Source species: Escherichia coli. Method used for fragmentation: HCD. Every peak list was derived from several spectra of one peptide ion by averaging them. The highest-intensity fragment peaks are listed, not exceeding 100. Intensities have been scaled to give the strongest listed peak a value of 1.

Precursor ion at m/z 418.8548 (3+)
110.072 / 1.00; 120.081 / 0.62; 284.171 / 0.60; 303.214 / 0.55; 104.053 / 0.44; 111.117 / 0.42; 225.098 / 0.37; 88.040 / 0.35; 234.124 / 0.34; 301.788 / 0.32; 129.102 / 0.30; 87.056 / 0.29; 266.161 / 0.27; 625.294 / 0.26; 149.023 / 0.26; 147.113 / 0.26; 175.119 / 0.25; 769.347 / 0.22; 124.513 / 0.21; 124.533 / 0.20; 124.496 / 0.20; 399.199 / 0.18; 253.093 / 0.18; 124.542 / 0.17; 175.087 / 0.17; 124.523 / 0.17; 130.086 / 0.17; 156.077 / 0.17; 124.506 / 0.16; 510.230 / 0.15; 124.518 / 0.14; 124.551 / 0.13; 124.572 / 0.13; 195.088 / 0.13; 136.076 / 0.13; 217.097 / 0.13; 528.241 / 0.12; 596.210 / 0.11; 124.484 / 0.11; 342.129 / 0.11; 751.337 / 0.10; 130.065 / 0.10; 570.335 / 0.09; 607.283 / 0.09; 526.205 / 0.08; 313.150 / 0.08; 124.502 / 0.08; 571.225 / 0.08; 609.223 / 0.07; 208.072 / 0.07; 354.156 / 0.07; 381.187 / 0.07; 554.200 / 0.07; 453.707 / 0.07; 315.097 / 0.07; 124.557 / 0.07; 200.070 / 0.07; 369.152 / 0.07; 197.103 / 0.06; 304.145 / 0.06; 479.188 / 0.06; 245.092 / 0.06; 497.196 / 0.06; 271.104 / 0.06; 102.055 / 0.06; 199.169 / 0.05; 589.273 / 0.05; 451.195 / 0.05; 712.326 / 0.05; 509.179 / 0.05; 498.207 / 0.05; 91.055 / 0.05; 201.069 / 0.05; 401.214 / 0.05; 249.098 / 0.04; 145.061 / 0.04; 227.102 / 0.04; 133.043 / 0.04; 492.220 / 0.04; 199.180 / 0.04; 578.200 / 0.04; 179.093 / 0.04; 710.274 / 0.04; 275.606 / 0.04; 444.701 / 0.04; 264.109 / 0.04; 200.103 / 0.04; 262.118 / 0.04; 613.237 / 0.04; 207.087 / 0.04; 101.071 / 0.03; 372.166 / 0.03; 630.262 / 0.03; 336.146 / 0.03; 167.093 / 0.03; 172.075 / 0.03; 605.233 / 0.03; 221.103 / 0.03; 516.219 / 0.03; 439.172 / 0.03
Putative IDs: {"NFSHGSPEDHK": "very high, 99%"}
Mods: none
Elemental formula: C53H75N17O19
Monoisotopic mass: 1253.5425 Da
Backbone bonds with an ion: 9 of 10
From protein: Pyruvate kinase II (pykA, P21599)
Position in protein: 38-48
Organism: Escherichia coli
Order not fixed by the main ion series: N1-F2
Annotation: {"87.056": "a1", "88.040": "Imm-D", "102.055": "Imm-E", "110.072": "Imm-H", "120.081": "Imm-F", "129.102": "y1-H2O", "130.086": "y1-NH3", "147.113": "y1", "200.103": "y3^2+", "234.124": "a2", "245.092": "b2-NH3", "262.118": "b2", "266.161": "y2-H2O", "284.171": "y2", "304.145": "y5-H2O^2+", "313.150": "y5^2+", "342.129": "internal-PED", "354.156": "internal-FSH-H2O", "369.152": "internal-SHGS", "372.166": "internal-FSH", "381.187": "y3-H2O", "399.199": "y3", "444.701": "y8-H2O^2+", "453.707": "y8^2+", "479.188": "internal-PEDH", "510.230": "y4-H2O", "526.205": "b5-NH3", "528.241": "y4", "607.283": "y5-H2O", "613.237": "b6-NH3", "625.294": "y5", "630.262": "b6", "712.326": "y6", "751.337": "y7-H2O", "769.347": "y7"}